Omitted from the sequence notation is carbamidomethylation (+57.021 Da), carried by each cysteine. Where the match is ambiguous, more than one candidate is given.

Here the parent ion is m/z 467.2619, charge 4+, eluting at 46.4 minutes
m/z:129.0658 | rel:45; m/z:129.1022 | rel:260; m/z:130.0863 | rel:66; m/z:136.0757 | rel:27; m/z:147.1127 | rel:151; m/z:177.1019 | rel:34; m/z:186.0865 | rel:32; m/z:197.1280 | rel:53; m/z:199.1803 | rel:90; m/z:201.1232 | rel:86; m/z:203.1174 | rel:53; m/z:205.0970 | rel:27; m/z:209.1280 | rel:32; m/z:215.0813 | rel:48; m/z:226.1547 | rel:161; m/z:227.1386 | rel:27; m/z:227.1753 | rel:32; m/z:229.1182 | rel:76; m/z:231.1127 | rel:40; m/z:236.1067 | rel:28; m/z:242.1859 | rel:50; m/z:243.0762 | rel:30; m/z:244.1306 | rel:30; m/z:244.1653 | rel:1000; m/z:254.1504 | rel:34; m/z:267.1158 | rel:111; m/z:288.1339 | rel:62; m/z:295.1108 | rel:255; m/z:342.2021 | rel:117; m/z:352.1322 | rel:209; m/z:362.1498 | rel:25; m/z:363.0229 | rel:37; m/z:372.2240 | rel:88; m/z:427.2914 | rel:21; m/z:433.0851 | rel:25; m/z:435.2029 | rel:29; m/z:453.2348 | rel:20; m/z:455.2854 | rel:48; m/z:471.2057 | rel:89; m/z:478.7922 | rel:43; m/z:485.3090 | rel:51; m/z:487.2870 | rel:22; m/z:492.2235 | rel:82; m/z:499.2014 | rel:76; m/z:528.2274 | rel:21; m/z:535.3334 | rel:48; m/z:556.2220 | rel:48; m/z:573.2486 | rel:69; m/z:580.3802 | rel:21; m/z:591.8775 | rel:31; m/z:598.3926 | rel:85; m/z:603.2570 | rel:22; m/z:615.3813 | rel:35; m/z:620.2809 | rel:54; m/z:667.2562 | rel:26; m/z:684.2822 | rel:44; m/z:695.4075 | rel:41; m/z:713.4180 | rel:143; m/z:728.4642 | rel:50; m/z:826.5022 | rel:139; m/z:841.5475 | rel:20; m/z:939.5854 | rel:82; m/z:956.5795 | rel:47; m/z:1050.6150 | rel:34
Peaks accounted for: 129.1022 = y1-H2O; 130.0863 = y1-NH3; 147.1127 = y1; 177.1019 = FG-CO internal; 186.0865 = GQ internal; 199.1803 = LI-CO internal; 201.1232 = ID-CO internal; 205.0970 = FG internal; 226.1547 = y2-H2O; 227.1386 = y2-NH3; 227.1753 = LI internal; 229.1182 = ID internal; 231.1127 = b2-CH4SO; 242.1859 = LK internal; 244.1306 = KD internal; 244.1653 = y2; 267.1158 = a2; 288.1339 = b3-CH4SO; 295.1108 = b2; 342.2021 = LID internal; 352.1322 = b3; 372.2240 = KKD internal; 435.2029 = b4-CH4SO; 455.2854 = LIDI internal; 471.2057 = a4; 478.7922 = y8++; 485.3090 = LKKD internal; 487.2870 = y4; 492.2235 = b5-CH4SO; 499.2014 = b4; 528.2274 = a5; 535.3334 = y9++; 556.2220 = b5; 591.8775 = y10++; 615.3813 = y5; 620.2809 = b6-CH4SO; 667.2562 = b6-NH3; 684.2822 = b6; 728.4642 = y6; 841.5475 = y7; 956.5795 = y8
Candidates: {"M[+15.9949]FGFGQLIDILKKDPK": 0.99}
Modified residues: oxidation on M1
Theoretical neutral mass: 1865.0121 Da
Explained intensity: 78%
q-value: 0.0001
Source protein: Phosphate acetyltransferase (pta, C7GFE6)
Residues: 20-35
Organism: Roseburia intestinalis
Precursor neutral mass: 1865.018 Da
Order not fixed by the main ion series: M1-F2, K13-D14

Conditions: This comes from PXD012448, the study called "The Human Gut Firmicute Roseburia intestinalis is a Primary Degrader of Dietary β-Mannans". Derived from Roseburia intestinalis L1-82. Sample conditions: strain: L1-82; genome: PRJNA30005; medium: YCFA with 0.5% glucose; time: mid-exponential phase. Proteolysis: trypsin. MS instrument: Q Exactive | fragmentation: HCD.